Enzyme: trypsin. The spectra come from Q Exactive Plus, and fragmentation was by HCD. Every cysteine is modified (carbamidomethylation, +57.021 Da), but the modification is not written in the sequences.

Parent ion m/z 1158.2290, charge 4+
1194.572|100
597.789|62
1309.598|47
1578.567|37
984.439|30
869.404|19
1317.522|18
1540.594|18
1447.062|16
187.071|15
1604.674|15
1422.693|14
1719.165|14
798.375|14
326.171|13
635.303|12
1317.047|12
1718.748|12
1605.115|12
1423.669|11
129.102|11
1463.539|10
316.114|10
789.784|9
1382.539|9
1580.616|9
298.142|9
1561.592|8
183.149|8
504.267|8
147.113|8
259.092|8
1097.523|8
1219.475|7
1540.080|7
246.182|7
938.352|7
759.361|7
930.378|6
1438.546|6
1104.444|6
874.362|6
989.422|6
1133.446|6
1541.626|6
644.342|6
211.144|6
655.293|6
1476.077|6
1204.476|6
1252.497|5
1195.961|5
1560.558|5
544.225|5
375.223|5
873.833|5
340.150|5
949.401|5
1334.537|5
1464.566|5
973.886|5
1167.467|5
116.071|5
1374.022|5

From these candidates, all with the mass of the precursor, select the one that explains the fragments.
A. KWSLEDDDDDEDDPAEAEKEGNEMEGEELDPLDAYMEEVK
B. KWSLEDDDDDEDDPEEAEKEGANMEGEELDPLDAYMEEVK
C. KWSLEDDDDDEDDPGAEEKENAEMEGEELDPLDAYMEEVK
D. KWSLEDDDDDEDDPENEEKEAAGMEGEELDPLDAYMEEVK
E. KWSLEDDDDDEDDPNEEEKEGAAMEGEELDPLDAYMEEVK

A, KWSLEDDDDDEDDPAEAEKEGNEMEGEELDPLDAYMEEVK.

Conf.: 99%
Peak annotations:
* 147.113 = y1 +K
* 246.182 = y2 +V
* 375.223 = y3 +E
* 504.267 = y4 +E
* 635.303 = y5 +M
* 798.375 = y6 +Y
* 869.404 = y7 +A
* 984.439 = y8 +D
* 1097.523 = y9 +L
* 1194.572 = y10 +P
* 597.789 = y10^2+
* 1309.598 = y11 +D
* 655.293 = y11^2+
* 1422.693 = y12 +L
* 644.342 = b5
* 759.361 = b6 +D
* 989.422 = b8 +DD
* 1104.444 = b9 +D
* 1219.475 = b10 +D
* 1463.539 = b12 +ED
* 1578.567 = b13 +D
* 789.784 = b13^2+
* 873.833 = b15^2+ +PA
* 938.352 = b16^2+ +E
* 973.886 = b17^2+ +A
* 1252.497 = b22^2+
* 1382.539 = b24^2+ +EM
* 1447.062 = b25^2+ +E
* 1540.080 = b27^2+ +GE
* 129.102 = y1-H2O
* 544.225 = b9-NH3^2+
* 1560.558 = b13-H2O
* 1374.022 = b24-NH3^2+
* 1438.546 = b25-NH3^2+
* 183.149 = internal-PL-CO
* 187.071 = internal-EG
* 211.144 = internal-PL
* 259.092 = internal-EE
* 298.142 = internal-PAE
* 316.114 = internal-EGE
* 326.171 = internal-LDP
* 1540.594 = b27^2+ 13C